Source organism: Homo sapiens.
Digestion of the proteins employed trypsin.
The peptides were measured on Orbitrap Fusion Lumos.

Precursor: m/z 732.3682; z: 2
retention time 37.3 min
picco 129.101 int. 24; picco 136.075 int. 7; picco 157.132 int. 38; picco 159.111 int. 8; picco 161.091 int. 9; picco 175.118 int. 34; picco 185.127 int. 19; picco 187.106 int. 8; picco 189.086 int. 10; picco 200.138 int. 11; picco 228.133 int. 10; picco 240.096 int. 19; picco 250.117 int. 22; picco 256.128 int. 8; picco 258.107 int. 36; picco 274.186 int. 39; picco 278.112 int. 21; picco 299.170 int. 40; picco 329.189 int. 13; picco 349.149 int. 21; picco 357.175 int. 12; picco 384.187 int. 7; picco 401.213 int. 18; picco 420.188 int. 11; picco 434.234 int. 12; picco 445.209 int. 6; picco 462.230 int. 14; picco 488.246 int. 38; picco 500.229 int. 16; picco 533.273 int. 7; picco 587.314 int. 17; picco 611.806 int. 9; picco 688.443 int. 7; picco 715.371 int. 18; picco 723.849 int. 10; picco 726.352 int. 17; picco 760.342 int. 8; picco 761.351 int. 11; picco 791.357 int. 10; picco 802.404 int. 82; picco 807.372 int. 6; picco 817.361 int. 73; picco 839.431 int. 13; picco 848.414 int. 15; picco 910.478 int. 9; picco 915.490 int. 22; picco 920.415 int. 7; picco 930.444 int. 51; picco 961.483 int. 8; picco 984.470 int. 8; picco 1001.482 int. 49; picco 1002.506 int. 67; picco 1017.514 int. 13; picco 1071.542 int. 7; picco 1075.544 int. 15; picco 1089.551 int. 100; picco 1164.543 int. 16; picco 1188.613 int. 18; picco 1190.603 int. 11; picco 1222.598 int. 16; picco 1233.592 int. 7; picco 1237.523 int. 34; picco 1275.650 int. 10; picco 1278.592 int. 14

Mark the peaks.
| m/z | ion |
|---|---|
| 175.118 | y1 +R |
| 401.213 | y3 +PE |
| 488.246 | y4 +S |
| 587.314 | y5 +V |
| 715.371 | y6 +Q |
| 802.404 | y7 +S |
| 915.490 | y8 +I |
| 1089.551 | y10 +SS |
| 1188.613 | y11 +V |
| 1275.650 | y12 +S |
| 189.086 | b2 +TS |
| 384.187 | y3-NH3 |
| 1071.542 | y10-H2O |
| 258.107 | b3-H2O |
| 357.175 | b4-H2O |
| 161.091 | a2 |
| 723.849 | precursor-NH3++ |

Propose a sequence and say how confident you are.
TSSVSSISQVSPER (0.99)

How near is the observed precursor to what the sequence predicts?
Using the theoretical m/z of 732.3705, one obtains an error of -3.1 ppm.